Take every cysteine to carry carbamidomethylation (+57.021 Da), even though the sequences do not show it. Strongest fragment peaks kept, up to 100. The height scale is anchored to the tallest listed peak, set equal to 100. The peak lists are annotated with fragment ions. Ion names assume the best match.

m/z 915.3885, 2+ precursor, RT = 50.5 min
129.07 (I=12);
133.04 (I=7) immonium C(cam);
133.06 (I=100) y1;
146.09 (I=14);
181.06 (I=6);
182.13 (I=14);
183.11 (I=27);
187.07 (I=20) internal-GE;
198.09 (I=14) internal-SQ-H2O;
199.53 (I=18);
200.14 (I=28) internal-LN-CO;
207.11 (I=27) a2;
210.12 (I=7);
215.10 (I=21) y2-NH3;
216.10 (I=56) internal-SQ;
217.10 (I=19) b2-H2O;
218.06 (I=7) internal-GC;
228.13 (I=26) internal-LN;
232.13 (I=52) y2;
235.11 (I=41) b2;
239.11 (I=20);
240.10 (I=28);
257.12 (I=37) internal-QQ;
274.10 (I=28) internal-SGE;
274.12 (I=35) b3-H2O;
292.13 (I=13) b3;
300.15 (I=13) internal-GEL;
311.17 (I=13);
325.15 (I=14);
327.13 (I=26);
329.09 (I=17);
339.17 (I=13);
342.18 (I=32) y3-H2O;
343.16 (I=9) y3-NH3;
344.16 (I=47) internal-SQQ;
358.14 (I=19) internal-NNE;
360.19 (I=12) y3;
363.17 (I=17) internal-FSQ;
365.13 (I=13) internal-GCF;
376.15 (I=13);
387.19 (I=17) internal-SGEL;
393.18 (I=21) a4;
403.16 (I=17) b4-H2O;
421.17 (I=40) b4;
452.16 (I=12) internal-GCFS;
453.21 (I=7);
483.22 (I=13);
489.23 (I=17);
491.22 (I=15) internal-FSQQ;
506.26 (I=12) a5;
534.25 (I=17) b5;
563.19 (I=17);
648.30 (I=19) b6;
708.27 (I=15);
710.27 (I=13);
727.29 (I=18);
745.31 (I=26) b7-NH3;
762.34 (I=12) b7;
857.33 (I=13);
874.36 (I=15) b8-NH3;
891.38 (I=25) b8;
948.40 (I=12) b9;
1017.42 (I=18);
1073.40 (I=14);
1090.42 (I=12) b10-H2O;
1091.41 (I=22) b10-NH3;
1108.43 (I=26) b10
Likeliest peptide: FSGELNNEGCFSQQVN, probability 99%
Theoretical neutral mass: 1828.7686 Da
Cleavages seen: 12 of 15
Neutral mass: 1828.762 Da
Termini: one end was not made by the enzyme
Order not shown by the fragments: F1-S2, F11-Q13

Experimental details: Sample source (organism): Bos taurus. Experimental condition: strain: TBL20 (BL20 infected with Theileria annulata Hissar); material: extracellular vesicles from culture supernatant; treatment: Theileria annulata infection; time: 12 hours conditioning; medium: RPMI with 20% EV-depleted fetal calf serum; extract: ultracentrifugation EV pellet, tryptic digest. Proteolysis was carried out with trypsin. The spectra were recorded on Q Exactive.